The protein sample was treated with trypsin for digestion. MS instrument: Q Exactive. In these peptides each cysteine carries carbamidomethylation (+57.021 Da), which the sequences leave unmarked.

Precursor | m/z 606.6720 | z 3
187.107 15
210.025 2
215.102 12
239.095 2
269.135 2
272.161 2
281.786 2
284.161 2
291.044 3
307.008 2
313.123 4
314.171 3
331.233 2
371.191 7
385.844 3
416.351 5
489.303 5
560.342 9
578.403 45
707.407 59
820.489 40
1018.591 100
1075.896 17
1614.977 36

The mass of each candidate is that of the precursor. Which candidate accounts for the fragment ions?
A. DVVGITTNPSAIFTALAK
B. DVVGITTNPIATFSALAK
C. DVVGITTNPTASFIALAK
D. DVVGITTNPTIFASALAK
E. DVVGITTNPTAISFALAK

Best fit: D

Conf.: 0.99
Marked peaks:
mz,ion
187.107,a2
215.102,b2
272.161,y6-NH3(2+)
314.171,b3
331.233,y3
371.191,b4
489.303,y5
560.342,y6
707.407,y7
820.489,y8
1018.591,y10